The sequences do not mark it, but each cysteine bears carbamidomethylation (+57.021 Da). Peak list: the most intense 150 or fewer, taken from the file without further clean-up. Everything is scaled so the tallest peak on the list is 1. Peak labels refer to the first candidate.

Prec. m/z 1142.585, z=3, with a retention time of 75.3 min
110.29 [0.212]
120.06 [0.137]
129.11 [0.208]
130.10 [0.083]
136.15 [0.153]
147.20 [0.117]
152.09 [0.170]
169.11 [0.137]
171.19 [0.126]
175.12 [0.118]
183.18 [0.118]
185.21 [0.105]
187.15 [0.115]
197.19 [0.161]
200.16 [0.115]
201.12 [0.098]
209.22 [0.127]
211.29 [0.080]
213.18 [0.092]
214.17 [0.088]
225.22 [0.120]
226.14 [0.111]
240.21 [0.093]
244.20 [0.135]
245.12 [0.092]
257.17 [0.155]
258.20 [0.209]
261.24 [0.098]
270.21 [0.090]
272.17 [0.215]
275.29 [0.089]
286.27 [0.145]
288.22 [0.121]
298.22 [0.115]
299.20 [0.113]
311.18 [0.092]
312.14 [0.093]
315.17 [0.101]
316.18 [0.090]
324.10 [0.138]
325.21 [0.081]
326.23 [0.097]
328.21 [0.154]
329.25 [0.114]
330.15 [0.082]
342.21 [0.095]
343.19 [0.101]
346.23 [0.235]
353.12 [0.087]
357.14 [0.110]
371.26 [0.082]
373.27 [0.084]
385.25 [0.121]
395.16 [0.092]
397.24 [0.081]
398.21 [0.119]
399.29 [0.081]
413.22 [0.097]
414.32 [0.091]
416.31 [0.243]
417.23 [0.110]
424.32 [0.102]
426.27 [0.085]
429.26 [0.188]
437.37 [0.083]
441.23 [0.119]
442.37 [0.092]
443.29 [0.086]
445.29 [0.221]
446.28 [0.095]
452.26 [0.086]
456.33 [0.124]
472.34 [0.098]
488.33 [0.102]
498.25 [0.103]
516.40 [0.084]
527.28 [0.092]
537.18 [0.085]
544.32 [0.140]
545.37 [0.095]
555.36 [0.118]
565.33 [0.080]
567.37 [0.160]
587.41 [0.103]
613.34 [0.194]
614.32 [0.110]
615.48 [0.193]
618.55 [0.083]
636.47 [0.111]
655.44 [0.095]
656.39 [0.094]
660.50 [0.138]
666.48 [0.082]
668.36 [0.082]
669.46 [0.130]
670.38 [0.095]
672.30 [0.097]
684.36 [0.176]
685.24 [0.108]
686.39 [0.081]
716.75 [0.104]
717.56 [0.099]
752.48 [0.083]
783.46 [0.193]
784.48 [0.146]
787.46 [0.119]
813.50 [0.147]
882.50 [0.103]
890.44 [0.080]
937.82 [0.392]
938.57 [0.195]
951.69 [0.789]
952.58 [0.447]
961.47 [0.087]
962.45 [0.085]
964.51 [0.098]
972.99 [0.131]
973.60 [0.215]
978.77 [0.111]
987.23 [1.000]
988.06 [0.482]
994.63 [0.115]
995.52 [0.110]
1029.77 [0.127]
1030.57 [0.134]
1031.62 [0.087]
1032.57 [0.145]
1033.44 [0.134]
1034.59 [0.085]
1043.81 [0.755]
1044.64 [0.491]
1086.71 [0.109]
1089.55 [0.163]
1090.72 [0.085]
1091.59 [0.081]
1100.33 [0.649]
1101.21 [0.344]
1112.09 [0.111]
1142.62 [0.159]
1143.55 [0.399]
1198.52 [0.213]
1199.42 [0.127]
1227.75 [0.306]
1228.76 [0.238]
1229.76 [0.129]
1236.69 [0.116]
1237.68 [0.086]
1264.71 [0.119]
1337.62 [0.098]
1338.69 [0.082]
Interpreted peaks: y1 147.20, y2 275.29, y3 346.23, y4 445.29, y6 615.48, y8 787.46, y12 1227.75, b5 672.30, b7 890.44, b8 961.47, b9 1032.57, b10 1089.55, b11 1236.69, b12 1337.62, b18 2+ 951.69, b19 2+ 987.23, b20 2+ 1043.81, b21 2+ 1100.33, b27 3+ 937.82, y5 or b4 544.32, immonium F 120.06, b10 M+1 1090.72, y12 M+1 1228.76, b11 M+1 1237.68, b12 M+1 1338.69
Shortlist:
#1 (pyro)-QFREQMSAAGFTLAGADHAIIPVMLGDAVVAQK (99%)
Modified residues: cyclisation to pyroglutamate on the N-terminus
Formula: C152H241N41O45S2
Theoretical neutral mass: 3424.7272 Da
Explained intensity: 28%
Cleavages seen: 17 of 32
Protein's organism: Escherichia coli
Measured neutral mass: 3424.733 Da
Residues whose order the peaks leave open: Q1-Q5, M6-S7, L13-H18, P22-L25, G26-D27, A28-V29

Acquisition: Source species: Escherichia coli. The sample: material: cell pellet; medium: Mueller-Hinton II broth; time: overnight culture. The digest was prepared with trypsin. Setup: Orbitrap Fusion Lumos, HCD. Fragment m/z values are accurate only to about 0.5.